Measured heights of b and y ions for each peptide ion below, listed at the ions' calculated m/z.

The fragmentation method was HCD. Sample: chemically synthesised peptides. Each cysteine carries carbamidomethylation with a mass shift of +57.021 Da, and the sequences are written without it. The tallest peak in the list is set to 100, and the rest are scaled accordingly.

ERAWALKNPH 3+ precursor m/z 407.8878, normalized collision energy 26
156.077 [58] (y1)
248.137 [12] (y4^2+)
253.130 [43] (y2)
272.137 [3] (b4^2+)
286.151 [2] (b2)
304.679 [21] (y5^2+)
307.656 [7] (b5^2+)
340.198 [10] (y6^2+)
357.188 [7] (b3)
364.198 [2] (b6^2+)
367.172 [21] (y3)
428.245 [3] (b7^2+)
433.238 [3] (y7^2+)
468.756 [4] (y8^2+)
485.267 [32] (b8^2+)
495.267 [57] (y4)
533.793 [28] (b9^2+)
543.267 [30] (b4)
546.807 [2] (y9^2+)
608.352 [28] (y5)
614.305 [100] (b5)
679.389 [8] (y6)
727.389 [41] (b6)
855.484 [6] (b7)
969.526 [2] (b8)

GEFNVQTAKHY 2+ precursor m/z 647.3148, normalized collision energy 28
182.081 [8] (y1)
187.071 [37] (b2)
319.140 [60] (y2)
334.140 [19] (b3)
374.193 [2] (y6^2+)
423.727 [6] (y7^2+)
447.235 [16] (y3)
448.183 [23] (b4)
480.749 [28] (y8^2+)
518.272 [18] (y4)
547.251 [25] (b5)
554.283 [100] (y9^2+)
556.778 [18] (b10^2+)
618.804 [7] (y10^2+)
619.320 [43] (y5)
675.310 [4] (b6)
747.378 [58] (y6)
776.357 [3] (b7)
846.447 [41] (y7)
960.490 [33] (y8)
975.489 [3] (b9)
1107.558 [15] (y9)

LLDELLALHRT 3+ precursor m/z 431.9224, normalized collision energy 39
207.116 [11] (y3^2+)
227.175 [27] (b2)
263.658 [8] (y4^2+)
276.167 [29] (y2)
299.177 [9] (y5^2+)
342.202 [8] (b3)
355.719 [7] (y6^2+)
412.261 [2] (y7^2+)
413.226 [52] (y3)
471.245 [11] (b4)
526.310 [48] (y4)
597.347 [100] (y5)
710.431 [57] (y6)
823.515 [17] (y7)
952.557 [5] (y8)
1067.584 [5] (y9)

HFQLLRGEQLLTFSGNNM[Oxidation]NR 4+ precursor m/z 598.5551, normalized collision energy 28
175.119 [3] (y1)
275.624 [2] (y4^2+)
285.135 [11] (b2)
289.162 [5] (y2)
332.645 [3] (y5^2+)
361.156 [4] (y6^2+)
370.533 [2] (b9^3+)
404.672 [10] (y7^2+)
413.193 [1] (b3)
436.197 [6] (y3)
478.206 [5] (y8^2+)
479.605 [22] (b12^3+)
491.267 [3] (b8^2+)
528.730 [1] (y9^2+)
550.240 [12] (y4)
555.296 [60] (b9^2+)
557.639 [2] (b14^3+)
611.838 [100] (b10^2+)
664.283 [12] (y5)
668.380 [42] (b11^2+)
718.904 [43] (b12^2+)
721.305 [33] (y6)
792.438 [3] (b13^2+)
808.337 [38] (y7)
835.954 [3] (b14^2+)
955.405 [13] (y8)
1056.453 [11] (y9)
1109.585 [1] (b9)

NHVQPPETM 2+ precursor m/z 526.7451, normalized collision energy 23
150.058 [38] (y1)
251.106 [64] (y2)
252.109 [13] (b2)
288.648 [3] (b5^2+)
337.174 [3] (b6^2+)
351.178 [10] (b3)
401.696 [6] (b7^2+)
452.220 [31] (b8^2+)
469.724 [1] (y8^2+)
477.201 [6] (y4)
479.236 [100] (b4)
574.254 [77] (y5)
576.289 [9] (b5)
673.342 [2] (b6)
802.384 [74] (b7)
903.432 [43] (b8)

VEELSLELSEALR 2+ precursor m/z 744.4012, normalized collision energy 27
175.119 [8] (y1)
229.118 [55] (b2)
288.203 [6] (y2)
358.161 [61] (b3)
359.240 [9] (y3)
471.245 [13] (b4)
488.283 [13] (y4)
558.277 [10] (b5)
575.315 [41] (y5)
630.346 [2] (y11^2+)
671.361 [6] (b6)
688.399 [44] (y6)
800.404 [8] (b7)
817.441 [69] (y7)
913.488 [3] (b8)
930.525 [48] (y8)
1000.520 [3] (b9)
1017.557 [100] (y9)
1130.642 [32] (y10)
1200.599 [1] (b11)
1259.684 [34] (y11)
1388.727 [3] (y12)

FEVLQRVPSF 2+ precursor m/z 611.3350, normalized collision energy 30
166.086 [4] (y1)
253.118 [8] (y2)
277.118 [100] (b2)
350.171 [41] (y3)
376.187 [28] (b3)
387.219 [9] (b6^2+)
423.745 [4] (y7^2+)
449.239 [5] (y4)
485.279 [3] (b8^2+)
605.341 [19] (y5)
733.399 [42] (y6)
773.430 [22] (b6)
846.483 [59] (y7)
872.499 [38] (b7)
945.552 [52] (y8)
1056.584 [6] (b9)
1074.594 [7] (y9)

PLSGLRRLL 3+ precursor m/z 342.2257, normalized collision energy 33
132.102 [5] (y1)
211.144 [2] (b2)
245.186 [1] (y2)
364.250 [2] (y6^2+)
401.287 [3] (y3)
407.767 [100] (y7^2+)
447.288 [1] (b8^2+)
464.309 [64] (y8^2+)
814.526 [1] (y7)

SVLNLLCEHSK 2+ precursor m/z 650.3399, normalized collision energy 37
147.113 [25] (y1)
187.108 [100] (b2)
234.145 [21] (y2)
300.192 [20] (b3)
371.204 [57] (y3)
387.184 [2] (y6^2+)
414.235 [10] (b4)
443.726 [2] (y7^2+)
500.246 [18] (y4)
527.319 [8] (b5)
557.290 [2] (y9^2+)
660.277 [76] (y5)
773.361 [78] (y6)
886.445 [42] (y7)
1000.488 [45] (y8)
1113.572 [26] (y9)

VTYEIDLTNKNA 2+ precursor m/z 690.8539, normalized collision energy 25
201.123 [84] (b2)
204.098 [29] (y2)
332.193 [17] (y3)
364.187 [9] (b3)
446.236 [24] (y4)
493.229 [69] (b4)
547.283 [42] (y5)
589.309 [11] (b10^2+)
590.796 [39] (y10^2+)
606.313 [34] (b5)
641.320 [8] (y11^2+)
646.330 [34] (b11^2+)
660.367 [33] (y6)
721.340 [30] (b6)
775.394 [100] (y7)
834.424 [16] (b7)
888.479 [77] (y8)
935.472 [12] (b8)
1017.521 [60] (y9)
1049.515 [6] (b9)
1177.610 [13] (b10)
1180.584 [94] (y10)
1281.632 [20] (y11)

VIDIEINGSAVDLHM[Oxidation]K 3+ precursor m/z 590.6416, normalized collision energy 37
147.113 [70] (y1)
213.160 [100] (b2)
294.148 [66] (y2)
328.187 [99] (b3)
431.207 [83] (y3)
441.271 [7] (b4)
487.242 [9] (y9^2+)
544.291 [63] (y4)
570.313 [13] (b5)
600.806 [12] (y11^2+)
659.318 [77] (y5)
665.327 [11] (y12^2+)
758.387 [42] (y6)
829.424 [38] (y7)
916.456 [22] (y8)
973.477 [52] (y9)
1087.520 [60] (y10)
1200.604 [21] (y11)
1329.647 [10] (y12)

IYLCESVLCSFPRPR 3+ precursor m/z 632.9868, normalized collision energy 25
277.155 [35] (b2)
390.239 [6] (b3)
460.232 [1] (y7^2+)
516.774 [4] (y8^2+)
566.308 [3] (y9^2+)
609.824 [16] (y10^2+)
674.346 [24] (y11^2+)
754.361 [63] (y12^2+)
810.903 [100] (y13^2+)
892.435 [25] (y14^2+)